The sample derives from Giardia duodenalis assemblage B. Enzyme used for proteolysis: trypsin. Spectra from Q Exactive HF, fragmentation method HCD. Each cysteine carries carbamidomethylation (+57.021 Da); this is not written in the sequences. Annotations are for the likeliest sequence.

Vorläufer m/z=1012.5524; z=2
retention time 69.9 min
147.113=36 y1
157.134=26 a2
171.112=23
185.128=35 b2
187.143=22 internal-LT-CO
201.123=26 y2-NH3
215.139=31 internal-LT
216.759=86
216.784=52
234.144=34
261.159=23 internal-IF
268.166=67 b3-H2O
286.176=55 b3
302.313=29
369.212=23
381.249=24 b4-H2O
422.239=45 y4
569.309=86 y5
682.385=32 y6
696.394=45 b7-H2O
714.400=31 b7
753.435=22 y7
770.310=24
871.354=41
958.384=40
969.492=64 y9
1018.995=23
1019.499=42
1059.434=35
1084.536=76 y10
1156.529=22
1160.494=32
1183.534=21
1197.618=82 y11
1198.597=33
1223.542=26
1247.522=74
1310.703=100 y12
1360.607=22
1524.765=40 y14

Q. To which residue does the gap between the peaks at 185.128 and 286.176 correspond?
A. gap=101.048; residue=threonine (T); residue mass=101.048

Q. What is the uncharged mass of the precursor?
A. The neutral mass is 2023.090 Da, from (m/z − 1.00728) × 2.

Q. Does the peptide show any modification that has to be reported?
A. No, there is none to report.

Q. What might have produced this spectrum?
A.
  ALTLTDVLLDSEAIFGFAK, very high

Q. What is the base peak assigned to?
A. m/z 1310.703 is assigned as y12, that is, the last 12 residues (LLDSEAIFGFAK), charge 1+.